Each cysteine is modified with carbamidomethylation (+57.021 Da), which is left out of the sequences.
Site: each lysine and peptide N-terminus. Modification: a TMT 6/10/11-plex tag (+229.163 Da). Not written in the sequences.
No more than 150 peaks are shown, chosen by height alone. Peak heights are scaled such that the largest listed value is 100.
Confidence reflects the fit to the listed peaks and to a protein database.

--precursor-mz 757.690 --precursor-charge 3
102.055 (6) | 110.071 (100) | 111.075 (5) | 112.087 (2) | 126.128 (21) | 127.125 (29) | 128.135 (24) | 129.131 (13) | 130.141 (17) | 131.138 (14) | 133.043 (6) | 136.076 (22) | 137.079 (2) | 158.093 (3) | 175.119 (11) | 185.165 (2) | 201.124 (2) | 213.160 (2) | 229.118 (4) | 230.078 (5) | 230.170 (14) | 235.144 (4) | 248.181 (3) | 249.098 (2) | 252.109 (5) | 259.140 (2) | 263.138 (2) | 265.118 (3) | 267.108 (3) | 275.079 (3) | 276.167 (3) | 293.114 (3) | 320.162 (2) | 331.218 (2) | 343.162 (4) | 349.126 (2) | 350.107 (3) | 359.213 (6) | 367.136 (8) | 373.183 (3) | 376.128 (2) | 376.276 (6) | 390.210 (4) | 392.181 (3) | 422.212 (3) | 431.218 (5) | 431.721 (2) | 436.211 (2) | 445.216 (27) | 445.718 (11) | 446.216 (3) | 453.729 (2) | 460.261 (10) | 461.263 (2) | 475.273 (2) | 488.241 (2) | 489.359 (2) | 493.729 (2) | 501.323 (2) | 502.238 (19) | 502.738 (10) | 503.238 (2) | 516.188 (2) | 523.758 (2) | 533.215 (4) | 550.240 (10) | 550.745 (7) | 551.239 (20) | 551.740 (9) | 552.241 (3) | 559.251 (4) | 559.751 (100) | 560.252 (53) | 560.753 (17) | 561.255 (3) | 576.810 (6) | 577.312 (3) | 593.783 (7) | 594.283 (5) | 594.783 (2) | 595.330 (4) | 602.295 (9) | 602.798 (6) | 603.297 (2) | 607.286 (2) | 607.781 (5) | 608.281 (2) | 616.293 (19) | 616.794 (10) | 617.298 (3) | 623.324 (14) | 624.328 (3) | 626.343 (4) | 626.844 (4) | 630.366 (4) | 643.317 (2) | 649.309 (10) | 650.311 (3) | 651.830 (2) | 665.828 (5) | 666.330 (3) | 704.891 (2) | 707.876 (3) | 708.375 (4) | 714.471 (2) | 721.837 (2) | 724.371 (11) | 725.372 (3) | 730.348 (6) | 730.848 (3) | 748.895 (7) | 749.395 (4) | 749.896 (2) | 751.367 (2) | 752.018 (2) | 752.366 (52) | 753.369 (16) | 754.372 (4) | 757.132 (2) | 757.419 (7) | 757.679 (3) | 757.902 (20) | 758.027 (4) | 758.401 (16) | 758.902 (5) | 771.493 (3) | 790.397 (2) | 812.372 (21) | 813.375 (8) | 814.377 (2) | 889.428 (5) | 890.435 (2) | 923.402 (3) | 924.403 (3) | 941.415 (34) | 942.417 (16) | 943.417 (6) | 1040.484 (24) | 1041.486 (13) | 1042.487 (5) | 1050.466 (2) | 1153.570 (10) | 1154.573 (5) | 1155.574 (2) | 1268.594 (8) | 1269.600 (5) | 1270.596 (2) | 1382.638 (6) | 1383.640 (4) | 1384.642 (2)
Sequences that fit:
1. ETYEHNDLVEYVCNTR (99%)
Modified residues: only the fixed ones
Calculated monoisotopic mass: 2270.0477 Da
Explained intensity: 84%
Bond coverage: 15 of 15
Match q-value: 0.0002
Organism: Canis lupus
Order not shown by the fragments: none
Fragment annotation:
175.119: y_1
276.167: y_2
390.210: y_3
550.240: y_4
649.309: y_5
812.372: y_6
941.415: y_7
1040.484: y_8
1153.570: y_9
1268.594: y_10
1382.638: y_11
359.213: b_1
460.261: b_2
623.324: b_3
752.366: b_4
889.428: b_5
445.216: b_5^2
502.238: b_6^2
559.751: b_7^2
616.293: b_8^2
665.828: b_9^2
730.348: b_10^2
158.093: y_1-NH3
259.140: y_2-NH3
373.183: y_3-NH3
533.215: y_4-NH3
267.108: y_4-NH3^2
923.402: y_7-H2O
436.211: b_5-H2O^2
493.729: b_6-NH3^2
551.239: b_7-NH3^2
607.286: b_8-H2O^2
607.781: b_8-NH3^2
721.837: b_10-NH3^2
331.218: a_1
595.330: a_3
724.371: a_4
752.018: prec-NH3^3
185.165: internal LV-CO
201.124: internal DL-CO
213.160: internal LV
229.118: internal DL
230.078: internal ND
235.144: internal YV-CO
252.109: internal HN
263.138: internal YV
265.118: internal TY
275.079: internal CN
293.114: internal YE
343.162: internal NDL
367.136: internal HND
376.128: internal CNT
392.181: internal VEY
102.055: immonium E
110.071: immonium H
112.087: immonium R-NH3
133.043: immonium C(cam)
136.076: immonium Y
230.170: intact tag
126.128: reporter
127.125: reporter
128.135: reporter
129.131: reporter
130.141: reporter
131.138: reporter
111.075: immonium H iso1
137.079: immonium Y iso1
445.718: b_5^2 iso1
446.216: b_5^2 iso2
461.263: b_2 iso1
502.738: b_6^2 iso1
503.238: b_6^2 iso2
551.740: b_7-NH3^2 iso1
552.241: b_7-NH3^2 iso2
560.252: b_7^2 iso1
560.753: b_7^2 iso2
561.255: b_7^2 iso3
608.281: b_8-NH3^2 iso1
616.794: b_8^2 iso1
617.298: b_8^2 iso2
624.328: b_3 iso1
650.311: y_5 iso1
666.330: b_9^2 iso1
725.372: a_4 iso1
730.848: b_10^2 iso1
753.369: b_4 iso1
754.372: b_4 iso2
813.375: y_6 iso1
814.377: y_6 iso2
890.435: b_5 iso1
924.403: y_7-H2O iso1
942.417: y_7 iso1
943.417: y_7 iso2
1041.486: y_8 iso1
1042.487: y_8 iso2
1154.573: y_9 iso1
1155.574: y_9 iso2
1269.600: y_10 iso1
1270.596: y_10 iso2
1383.640: y_11 iso1
1384.642: y_11 iso2

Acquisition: The sample derives from Canis lupus. Recorded for this sample: material: serum. enzyme=trypsin. Acquisition instrument: Q Exactive.